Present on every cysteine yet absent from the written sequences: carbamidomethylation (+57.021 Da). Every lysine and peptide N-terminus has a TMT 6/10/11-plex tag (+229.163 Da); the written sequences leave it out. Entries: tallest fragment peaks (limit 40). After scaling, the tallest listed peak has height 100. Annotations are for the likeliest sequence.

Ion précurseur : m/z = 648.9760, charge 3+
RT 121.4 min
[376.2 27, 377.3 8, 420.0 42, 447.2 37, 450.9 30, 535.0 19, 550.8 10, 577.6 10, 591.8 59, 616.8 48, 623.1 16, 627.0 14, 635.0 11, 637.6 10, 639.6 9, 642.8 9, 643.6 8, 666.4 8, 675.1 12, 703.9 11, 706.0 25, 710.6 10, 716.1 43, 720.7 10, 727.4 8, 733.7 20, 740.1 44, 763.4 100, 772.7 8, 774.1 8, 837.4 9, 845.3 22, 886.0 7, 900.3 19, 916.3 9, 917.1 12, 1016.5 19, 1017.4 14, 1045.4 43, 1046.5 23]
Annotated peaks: {"y3": 420.0, "y4": 535.0, "y7": 900.3, "y7++": 450.9, "y9++": 550.8, "b4": 774.1, "b5": 845.3, "b6": 916.3, "b7": 1045.4, "b8++": 591.8, "b10++": 706.0, "b11++": 763.4, "b13++": 886.0, "precursor-H2O+++": 642.8, "b7 M+1": 1046.5}
Peptide: SFYFAAEHLDDMNR - 99%
Modified residues: only the fixed ones | Calculated mass: 1943.9039 Da | Mass error: +1.2 ppm | Bond coverage: 8 of 13 | Stretches of unproven order: S1-F4, L9-D10, M12-N13

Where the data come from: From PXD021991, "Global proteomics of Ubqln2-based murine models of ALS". Species listed for the study: Homo sapiens and Mus musculus. Recorded for this sample: material: hippocampus; tmt channels: Ubqln2 knockout and wild type littermates mixed; method: TMT10-plex SPS-MS3, Orbitrap Fusion; fraction: 8. Proteolysis was carried out with trypsin. Fragmentation method: CID. Fragment m/z values are accurate only to about 0.5.